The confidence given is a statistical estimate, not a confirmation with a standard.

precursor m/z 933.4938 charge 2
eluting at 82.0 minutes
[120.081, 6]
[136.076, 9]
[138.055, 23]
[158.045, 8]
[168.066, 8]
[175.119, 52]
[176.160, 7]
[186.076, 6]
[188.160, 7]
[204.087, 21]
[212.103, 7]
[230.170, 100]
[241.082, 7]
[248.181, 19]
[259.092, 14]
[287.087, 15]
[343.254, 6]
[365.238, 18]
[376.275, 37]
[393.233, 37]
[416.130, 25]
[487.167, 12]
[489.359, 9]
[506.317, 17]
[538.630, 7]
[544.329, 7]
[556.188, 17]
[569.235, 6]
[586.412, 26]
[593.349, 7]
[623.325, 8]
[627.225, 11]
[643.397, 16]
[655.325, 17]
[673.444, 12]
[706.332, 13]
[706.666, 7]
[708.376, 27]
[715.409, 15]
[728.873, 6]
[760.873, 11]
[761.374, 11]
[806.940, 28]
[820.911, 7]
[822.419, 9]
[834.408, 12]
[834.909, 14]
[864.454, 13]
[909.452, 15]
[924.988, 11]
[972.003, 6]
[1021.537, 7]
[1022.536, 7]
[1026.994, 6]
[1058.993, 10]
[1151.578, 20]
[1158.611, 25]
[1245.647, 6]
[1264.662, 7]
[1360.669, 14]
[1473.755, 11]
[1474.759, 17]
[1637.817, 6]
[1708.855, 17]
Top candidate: (+229.16)-YLSDNSLELAQLDR
Reliability: 99%
Runners-up: none in contention
Calculated monoisotopic mass: 1864.9733 Da | Precursor mass error: -0.2 ppm | Matched intensity: 44% | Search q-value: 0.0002 | Protein match: Histone PARylation factor 1-like (CG1218, Q9VNI3) | Residues: 292-305 | Taxon: Drosophila melanogaster | Stretches of unproven order: A10-D13
Labelled peaks: 230.170 intact tag, 175.119 y1, 393.233 b1, 708.376 b4, 1158.611 y10, 1151.578 b8, 365.238 a1, 1474.759 y13 13C, 506.317 b2, 715.409 y6, 909.452 b6, 1360.669 y12, 924.988 precursor-NH3²⁺, 1473.755 y13, 136.076 imm Y, 822.419 b5, 593.349 b3, 1264.662 b9, 1022.536 b7, 728.873 y13-NH3²⁺

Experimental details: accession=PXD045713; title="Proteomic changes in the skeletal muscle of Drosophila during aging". Sample species: Drosophila melanogaster. Thoraces (50 per sample) homogenised in 8 M urea, LysC/trypsin digestion, TMT 10-plex labelling, pooled, basic pH reverse-phase fractionation, acidic pH C18 nanoLC-MS/MS on Orbitrap Fusion, data-dependent HCD. The sample: run type: fraction series; strain: w1118; material: thorax (skeletal muscle), male; mixed conditions: age 1 week and 8 weeks; fraction: 14. The enzyme used for digestion was trypsin. The measurements used Orbitrap Fusion as the mass spectrometer and HCD for fragmentation.